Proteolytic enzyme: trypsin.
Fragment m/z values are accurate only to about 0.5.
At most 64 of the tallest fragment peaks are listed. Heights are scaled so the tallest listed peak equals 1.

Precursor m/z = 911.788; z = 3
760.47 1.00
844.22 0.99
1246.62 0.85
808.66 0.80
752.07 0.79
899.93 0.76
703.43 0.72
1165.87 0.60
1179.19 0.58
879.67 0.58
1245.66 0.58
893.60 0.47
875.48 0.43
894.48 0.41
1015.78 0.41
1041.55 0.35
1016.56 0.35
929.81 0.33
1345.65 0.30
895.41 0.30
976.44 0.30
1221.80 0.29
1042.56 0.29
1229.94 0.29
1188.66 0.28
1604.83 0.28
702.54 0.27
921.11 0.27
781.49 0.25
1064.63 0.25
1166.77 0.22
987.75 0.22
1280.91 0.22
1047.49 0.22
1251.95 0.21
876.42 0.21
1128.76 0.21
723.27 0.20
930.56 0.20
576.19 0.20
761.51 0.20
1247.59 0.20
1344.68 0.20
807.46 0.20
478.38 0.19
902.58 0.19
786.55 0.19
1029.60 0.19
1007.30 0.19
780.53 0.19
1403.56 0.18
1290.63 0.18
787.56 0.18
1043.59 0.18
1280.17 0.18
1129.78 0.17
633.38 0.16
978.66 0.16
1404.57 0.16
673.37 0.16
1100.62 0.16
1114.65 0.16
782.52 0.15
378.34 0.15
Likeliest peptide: NMITGAAQM[Oxidation]DGAIIVIAATDGPMAQTR
Reliability: favoured
Lower-ranked matches: NM[Oxidation]ITGAAQMDGAIIVIAATDGPMAQTR, outside chance
Too few site-determining ions to place the modification firmly.
Peak identities for the leading candidate: 702.54 (b14^2), 703.43 (y6), 752.07 (b15^2), 760.47 (y7), 761.51 (y7 iso1), 808.66 (b16^2), 844.22 (b17^2), 875.48 (y8), 876.42 (y8 iso1), 879.67 (b18^2), 921.11 (b19-H2O^2), 929.81 (b19^2), 976.44 (y9), 978.66 (b20-H2O^2), 987.75 (b20^2), 1007.30 (b21-H2O^2), 1015.78 (b21^2), 1047.49 (y10), 1064.63 (b22^2 or y21-H2O^2), 1128.76 (y23-H2O^2), 1165.87 (b24^2), 1229.94 (b25^2), 1280.17 (b26^2), 1290.63 (b13), 1403.56 (b14), 1404.57 (b14 iso1)